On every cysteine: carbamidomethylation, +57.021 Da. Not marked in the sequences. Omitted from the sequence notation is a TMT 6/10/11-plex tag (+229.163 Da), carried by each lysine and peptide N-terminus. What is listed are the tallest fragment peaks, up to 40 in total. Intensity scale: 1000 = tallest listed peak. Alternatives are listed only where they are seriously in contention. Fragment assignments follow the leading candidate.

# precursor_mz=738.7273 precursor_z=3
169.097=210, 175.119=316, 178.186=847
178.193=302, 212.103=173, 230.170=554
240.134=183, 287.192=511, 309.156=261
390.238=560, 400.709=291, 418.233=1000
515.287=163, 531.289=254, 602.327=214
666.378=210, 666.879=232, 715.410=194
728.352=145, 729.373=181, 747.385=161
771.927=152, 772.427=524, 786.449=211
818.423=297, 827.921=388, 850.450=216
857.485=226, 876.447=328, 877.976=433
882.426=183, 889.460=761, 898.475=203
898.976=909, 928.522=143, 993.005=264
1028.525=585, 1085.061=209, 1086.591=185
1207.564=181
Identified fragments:
y1 175.119
intact tag 230.170
internal AAP 240.134
y5 531.289
y6 602.327
y7 715.410
b7-H2O 729.373
b7 747.385
y8 786.449
b8 818.423
y9 857.485
b9 889.460
y10 928.522
y12 1086.591
Sequences that fit:
  SGASGASAAPAASAAAALAPSATR: good
Modified residues: only the fixed ones | Molecular formula: C89[13C]4H157N28[15N]O33 | Matched intensity: 29% | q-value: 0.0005 | Protein: Centromere protein V (CENPV, Q7Z7K6) | Protein's organism: Homo sapiens | Precursor neutral mass: 2213.160 Da | Stretches of unproven order: S1-S7, P10-A12, S13-A14, P20-T23

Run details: Sample species: Homo sapiens. The protease here was trypsin. Spectra were acquired by HCD fragmentation; the instrument was Q Exactive.